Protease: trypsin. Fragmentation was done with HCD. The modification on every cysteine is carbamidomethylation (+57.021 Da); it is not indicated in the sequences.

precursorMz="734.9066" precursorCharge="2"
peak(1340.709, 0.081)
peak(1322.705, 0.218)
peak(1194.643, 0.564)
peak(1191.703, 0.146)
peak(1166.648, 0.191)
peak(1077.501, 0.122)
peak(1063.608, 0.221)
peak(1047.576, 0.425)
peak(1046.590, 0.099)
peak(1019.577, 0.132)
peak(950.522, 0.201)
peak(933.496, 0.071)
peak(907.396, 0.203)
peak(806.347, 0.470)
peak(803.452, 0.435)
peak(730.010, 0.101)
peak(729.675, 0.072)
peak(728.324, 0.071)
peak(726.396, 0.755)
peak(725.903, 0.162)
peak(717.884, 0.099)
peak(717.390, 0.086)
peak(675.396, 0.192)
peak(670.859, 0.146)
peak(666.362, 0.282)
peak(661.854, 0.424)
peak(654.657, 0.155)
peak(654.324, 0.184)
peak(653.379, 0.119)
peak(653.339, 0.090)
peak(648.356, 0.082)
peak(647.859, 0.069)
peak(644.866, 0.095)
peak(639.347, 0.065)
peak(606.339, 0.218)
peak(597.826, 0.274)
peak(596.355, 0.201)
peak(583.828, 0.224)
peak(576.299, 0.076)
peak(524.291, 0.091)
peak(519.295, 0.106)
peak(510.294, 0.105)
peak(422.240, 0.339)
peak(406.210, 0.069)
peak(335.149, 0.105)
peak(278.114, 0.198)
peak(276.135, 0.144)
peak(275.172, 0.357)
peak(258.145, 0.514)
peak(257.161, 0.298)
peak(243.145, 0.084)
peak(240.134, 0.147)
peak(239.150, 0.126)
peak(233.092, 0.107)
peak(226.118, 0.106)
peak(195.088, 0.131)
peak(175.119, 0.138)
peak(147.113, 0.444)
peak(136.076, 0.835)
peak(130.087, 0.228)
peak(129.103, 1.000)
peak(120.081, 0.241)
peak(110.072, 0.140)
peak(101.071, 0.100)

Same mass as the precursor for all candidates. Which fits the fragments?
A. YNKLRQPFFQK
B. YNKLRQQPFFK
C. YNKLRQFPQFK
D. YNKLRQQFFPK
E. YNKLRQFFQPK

Option: A; peptide: YNKLRQPFFQK.

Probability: 99%
Fragment annotation: y1-18 at 129.103; imm. Y at 136.076; parent-17^2 at 726.396; b9 at 1194.643; y2-17 at 258.145; y1 at 147.113; b6 at 803.452; b8 at 1047.576; b10^2 at 661.854; y2 at 275.172; y3 at 422.240; y2-18 at 257.161; y5 at 666.362; b9^2 at 597.826; imm. F at 120.081; y1-17 at 130.087; y8 at 1063.608; b10 at 1322.705; y9^2 at 596.355; y7 at 950.522; b2 at 278.114; b5 at 675.396; a9 at 1166.648; parent-18^2 at 725.903; y9 at 1191.703; int(FQ) at 276.135; a8 at 1019.577; y10^2 at 653.379; b4 at 519.295; int(QP) at 226.118; imm. Q at 101.071; y10-17^2 at 644.866; b8^2 at 524.291; b10-17^2 at 653.339; int(NK) at 243.145; y7-17 at 933.496; b3 at 406.210